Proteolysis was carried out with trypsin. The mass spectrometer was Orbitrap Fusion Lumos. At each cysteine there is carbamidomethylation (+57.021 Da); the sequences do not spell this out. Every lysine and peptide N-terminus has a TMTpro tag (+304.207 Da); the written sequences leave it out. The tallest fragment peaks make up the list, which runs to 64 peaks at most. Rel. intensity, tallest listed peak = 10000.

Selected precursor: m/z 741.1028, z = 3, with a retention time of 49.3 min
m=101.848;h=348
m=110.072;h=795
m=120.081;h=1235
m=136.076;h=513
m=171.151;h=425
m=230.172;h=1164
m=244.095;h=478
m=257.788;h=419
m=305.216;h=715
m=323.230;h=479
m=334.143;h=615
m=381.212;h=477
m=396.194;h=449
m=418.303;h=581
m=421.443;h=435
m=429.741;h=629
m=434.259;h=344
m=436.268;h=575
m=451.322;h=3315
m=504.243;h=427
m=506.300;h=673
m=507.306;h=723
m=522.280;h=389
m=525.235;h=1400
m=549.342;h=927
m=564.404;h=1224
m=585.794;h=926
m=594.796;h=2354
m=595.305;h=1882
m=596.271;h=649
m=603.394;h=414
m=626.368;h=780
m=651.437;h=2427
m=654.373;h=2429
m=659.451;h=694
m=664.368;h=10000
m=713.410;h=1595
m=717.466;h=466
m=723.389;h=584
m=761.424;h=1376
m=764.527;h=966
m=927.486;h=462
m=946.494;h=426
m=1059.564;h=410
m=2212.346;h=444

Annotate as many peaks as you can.
244.095 is int. NE; 305.216 is whole tag; 418.303 is b1; 451.322 is y1; 525.235 is int. PPSNE; 549.342 is b2; 564.404 is y2; 596.271 is int. PPSNEA; 651.437 is y3; 664.368 is b3; 761.424 is b4; 764.527 is y4; 927.486 is b6-H2O; 1059.564 is b7

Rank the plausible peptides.
LMDPPSNEAVVLSIK
Reliability: firm